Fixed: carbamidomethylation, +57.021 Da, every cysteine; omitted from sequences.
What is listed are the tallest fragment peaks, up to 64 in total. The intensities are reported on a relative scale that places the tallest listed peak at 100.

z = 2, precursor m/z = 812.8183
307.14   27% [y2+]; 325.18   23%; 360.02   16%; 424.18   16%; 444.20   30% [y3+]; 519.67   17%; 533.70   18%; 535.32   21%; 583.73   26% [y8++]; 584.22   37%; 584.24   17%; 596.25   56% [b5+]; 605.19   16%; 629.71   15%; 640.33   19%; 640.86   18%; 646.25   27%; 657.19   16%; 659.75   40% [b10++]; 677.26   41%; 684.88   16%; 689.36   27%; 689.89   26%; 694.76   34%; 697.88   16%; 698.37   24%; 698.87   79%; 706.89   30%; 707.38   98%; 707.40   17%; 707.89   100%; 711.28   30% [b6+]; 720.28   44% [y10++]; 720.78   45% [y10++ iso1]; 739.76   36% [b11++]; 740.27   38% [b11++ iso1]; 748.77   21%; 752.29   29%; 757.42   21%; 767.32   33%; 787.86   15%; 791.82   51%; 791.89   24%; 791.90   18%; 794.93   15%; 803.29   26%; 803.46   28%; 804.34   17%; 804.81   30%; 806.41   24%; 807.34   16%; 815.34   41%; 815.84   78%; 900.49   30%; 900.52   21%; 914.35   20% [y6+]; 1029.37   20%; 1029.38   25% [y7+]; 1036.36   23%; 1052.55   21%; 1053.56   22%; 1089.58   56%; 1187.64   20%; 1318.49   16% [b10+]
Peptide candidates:
- GQSWHDYCFHCK - 0.99
PTMs: only the fixed ones | Elemental formula: C71H93N21O20S2 | Precursor mass error: -7.8 ppm | Matched intensity: 23% | Backbone bonds with an ion: 7 of 11 | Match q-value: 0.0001 | Specificity: one end was not made by the enzyme | Order not shown by the fragments: G1-Q2, S3-W4, Y7-F9

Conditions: The protease here was trypsin. For these measurements the instrument was timsTOF Pro.